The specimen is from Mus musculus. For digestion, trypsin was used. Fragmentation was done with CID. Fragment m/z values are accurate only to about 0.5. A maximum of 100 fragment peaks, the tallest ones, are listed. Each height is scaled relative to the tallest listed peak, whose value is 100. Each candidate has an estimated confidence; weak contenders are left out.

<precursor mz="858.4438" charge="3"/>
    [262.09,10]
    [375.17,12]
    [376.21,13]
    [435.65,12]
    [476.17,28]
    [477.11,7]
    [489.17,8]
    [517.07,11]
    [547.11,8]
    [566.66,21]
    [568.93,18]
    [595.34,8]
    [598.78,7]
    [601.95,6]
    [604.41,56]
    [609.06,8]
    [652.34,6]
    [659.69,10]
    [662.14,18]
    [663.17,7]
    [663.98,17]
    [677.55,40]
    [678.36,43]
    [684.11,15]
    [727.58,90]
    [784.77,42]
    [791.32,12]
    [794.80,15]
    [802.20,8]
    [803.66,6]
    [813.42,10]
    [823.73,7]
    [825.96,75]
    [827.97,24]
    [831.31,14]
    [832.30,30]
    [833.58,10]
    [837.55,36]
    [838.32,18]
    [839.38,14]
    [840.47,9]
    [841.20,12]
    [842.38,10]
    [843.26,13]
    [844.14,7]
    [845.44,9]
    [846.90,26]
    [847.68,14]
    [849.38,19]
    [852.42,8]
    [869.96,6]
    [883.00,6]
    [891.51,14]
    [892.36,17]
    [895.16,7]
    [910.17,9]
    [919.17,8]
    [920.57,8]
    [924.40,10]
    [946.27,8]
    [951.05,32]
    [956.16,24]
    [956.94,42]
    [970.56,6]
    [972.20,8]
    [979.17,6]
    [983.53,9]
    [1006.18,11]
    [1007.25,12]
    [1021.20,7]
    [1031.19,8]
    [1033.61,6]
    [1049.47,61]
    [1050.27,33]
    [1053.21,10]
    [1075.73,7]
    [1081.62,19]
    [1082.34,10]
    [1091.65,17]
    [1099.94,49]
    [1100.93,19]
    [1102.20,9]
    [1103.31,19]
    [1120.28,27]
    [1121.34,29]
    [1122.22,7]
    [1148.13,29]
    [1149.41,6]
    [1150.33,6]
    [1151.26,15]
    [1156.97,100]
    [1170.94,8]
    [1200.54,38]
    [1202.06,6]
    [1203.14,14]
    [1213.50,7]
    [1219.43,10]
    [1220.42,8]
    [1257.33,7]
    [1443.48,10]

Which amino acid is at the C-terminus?
Arginine (R)

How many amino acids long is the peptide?
20 residues.

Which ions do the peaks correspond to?
y2 +SR 262.09, y3 +L 375.17, y4 +T 476.17, y5 +W 662.14, y6 +E 791.32, y10 1219.43, y11²⁺ +F 684.11, b3 +(tmt)-EHV 595.34, b8²⁺ 568.93, b9²⁺ +A 604.41, b10²⁺ +F 678.36, b11²⁺ +V 727.58, b12²⁺ +N 784.77, b13²⁺ +S 827.97, b15²⁺ +QE 956.94, b16²⁺ +W 1049.47, b17²⁺ +T 1099.94, b18²⁺ +L 1156.97, b19²⁺ +S 1200.54, b14-H2O²⁺ 883.00, b14²⁺ or b6 892.36, y4 13C 477.11, y5 13C 663.17, y10 13C 1220.42

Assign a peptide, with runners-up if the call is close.
(tmt)-EHVIAIEDAFVNSQEWTLSR, near certain

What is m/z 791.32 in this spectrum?
mz=791.32; ion=y6; description=the last 6 residues (EWTLSR), charge 1+

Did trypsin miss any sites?
Missed cleavages: none.